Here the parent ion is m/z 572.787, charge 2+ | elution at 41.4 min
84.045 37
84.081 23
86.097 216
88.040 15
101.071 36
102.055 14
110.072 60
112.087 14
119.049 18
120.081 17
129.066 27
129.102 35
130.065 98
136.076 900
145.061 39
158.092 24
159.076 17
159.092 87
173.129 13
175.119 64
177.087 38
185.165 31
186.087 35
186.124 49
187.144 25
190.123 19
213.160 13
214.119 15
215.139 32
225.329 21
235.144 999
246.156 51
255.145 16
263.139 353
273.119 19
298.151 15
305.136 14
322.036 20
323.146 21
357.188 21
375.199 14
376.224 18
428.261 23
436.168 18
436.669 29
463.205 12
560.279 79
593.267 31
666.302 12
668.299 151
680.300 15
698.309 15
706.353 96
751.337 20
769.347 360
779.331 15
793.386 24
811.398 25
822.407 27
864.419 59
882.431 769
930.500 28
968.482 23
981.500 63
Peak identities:
mz,ion
177.087,y2
668.299,y6
769.347,y7
882.431,y8
981.500,y9
263.139,b2
376.224,b3
968.482,b8
159.076,y2-H2O
593.267,y5-H2O
751.337,y7-H2O
864.419,y8-H2O
235.144,a2
185.165,internal VL-CO
187.144,internal LT-CO
213.160,internal VL
215.139,internal LT
428.261,internal LTGR
86.097,Imm-L/I
88.040,Imm-D
112.087,Imm-R-NH3
136.076,Imm-Y
Putative peptide: YVLTGRYDSA
Certainty: 0.99
Mods: none
Monoisotopic mass: 1143.5560 Da
Explained intensity: 76%
Protein's organism: Streptomyces avidinii
Measured neutral mass: 1143.559 Da
Specificity: one end was not made by the enzyme

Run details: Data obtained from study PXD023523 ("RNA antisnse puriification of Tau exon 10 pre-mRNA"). The biological source of the sample is Homo sapiens. Sample conditions: strain: SH-SY5Y; material: cells; genotype: stably expressing Tau minigene; treatment: GAPDH mRNA probe pull-down (control); extract: RNA antisense purification after UV crosslinking. The proteins were cleaved with trypsin. Setup: Q Exactive HF, HCD.